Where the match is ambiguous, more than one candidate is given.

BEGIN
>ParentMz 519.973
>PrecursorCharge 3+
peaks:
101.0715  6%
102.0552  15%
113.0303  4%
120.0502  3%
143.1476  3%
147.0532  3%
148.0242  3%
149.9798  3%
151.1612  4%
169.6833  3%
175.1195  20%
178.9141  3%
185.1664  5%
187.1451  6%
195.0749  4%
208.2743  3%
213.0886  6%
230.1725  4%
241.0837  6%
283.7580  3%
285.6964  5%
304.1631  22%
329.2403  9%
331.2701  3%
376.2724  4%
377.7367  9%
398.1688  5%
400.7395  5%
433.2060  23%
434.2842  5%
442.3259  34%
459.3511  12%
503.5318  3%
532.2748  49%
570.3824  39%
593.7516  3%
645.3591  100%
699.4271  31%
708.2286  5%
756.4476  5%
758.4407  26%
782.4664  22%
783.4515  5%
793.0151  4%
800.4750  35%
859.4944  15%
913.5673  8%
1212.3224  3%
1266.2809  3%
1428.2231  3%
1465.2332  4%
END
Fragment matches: [(101.07, "imm(Q)"), (102.06, "imm(E)"), (175.12, "y1+"), (230.17, "whole tag"), (304.16, "y2+"), (329.24, "b1+"), (433.21, "y3+"), (442.33, "b2+"), (532.27, "y4+"), (570.38, "b3+"), (645.36, "y5+"), (699.43, "b4+"), (758.44, "y6+"), (782.47, "b5-H2O+"), (783.45, "b5-NH3+"), (800.48, "b5+"), (859.49, "y7+"), (913.57, "b6+")]
Peptide call: (tmt)-VLQETILVEER
Confidence: confident, 99%
Other candidates: none close
Mods: a TMT 6/10/11-plex tag on the N-terminus | Calculated mass: 1556.8977 Da | Intensity explained: 76% | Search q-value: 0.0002 | Source protein: Band 4.1-like protein 3 (Epb41l3, Q9WV92) | Protein positions: 690-700 | Taxon: Mus musculus | Measured neutral mass: 1556.897 Da

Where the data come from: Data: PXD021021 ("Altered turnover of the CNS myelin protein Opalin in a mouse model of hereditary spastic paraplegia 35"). The sample comes from Mus musculus. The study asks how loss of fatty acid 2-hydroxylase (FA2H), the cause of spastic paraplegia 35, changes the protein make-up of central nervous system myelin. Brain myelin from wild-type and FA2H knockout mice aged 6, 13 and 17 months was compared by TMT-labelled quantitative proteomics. Sample conditions: material: brain myelin; mixed conditions: wild type and FA2H knockout at 6, 13 and 17 months. Proteolytic enzyme: trypsin. These spectra were measured on LTQ Orbitrap Velos. Fragment m/z values are singly charged equivalents where a charge could be assigned, and as recorded otherwise.